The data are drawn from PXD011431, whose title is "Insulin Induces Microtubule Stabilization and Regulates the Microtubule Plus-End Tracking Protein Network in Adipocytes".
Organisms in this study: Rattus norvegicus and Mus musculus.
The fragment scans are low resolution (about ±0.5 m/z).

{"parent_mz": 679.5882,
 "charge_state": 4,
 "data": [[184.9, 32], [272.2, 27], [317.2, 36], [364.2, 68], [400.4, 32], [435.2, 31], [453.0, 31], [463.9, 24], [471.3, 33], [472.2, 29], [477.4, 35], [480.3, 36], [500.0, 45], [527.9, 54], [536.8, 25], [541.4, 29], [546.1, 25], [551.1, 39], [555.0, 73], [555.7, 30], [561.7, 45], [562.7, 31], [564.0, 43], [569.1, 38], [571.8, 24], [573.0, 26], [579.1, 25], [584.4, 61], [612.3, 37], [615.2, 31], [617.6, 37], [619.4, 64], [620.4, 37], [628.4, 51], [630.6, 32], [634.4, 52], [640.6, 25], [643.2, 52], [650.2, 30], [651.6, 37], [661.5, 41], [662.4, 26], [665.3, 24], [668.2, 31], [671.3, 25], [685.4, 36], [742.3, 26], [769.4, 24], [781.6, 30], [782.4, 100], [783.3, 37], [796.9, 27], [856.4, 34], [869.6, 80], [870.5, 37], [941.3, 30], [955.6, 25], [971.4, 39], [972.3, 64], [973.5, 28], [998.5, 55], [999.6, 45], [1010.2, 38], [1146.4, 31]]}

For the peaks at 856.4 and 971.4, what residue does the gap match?
Here the gap is 115.0, a match for aspartate (D) with its residue mass of 115.0.

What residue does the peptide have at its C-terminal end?
Arginine, i.e. R.

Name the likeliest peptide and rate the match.
SGISHSVTSDM(+15.99)QTIEQESPTLAKPR
Match probability: 99%
Other possibilities: nothing close

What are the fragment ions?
{"272.2": "y2", "471.3": "y4", "584.4": "y5", "685.4": "y6", "782.4": "y7", "869.6": "y8", "998.5": "y9", "668.2": "b7", "769.4": "b8", "856.4": "b9", "971.4": "b10", "665.3": "b13-H2O++", "783.3": "y7 13C", "870.5": "y8 13C"}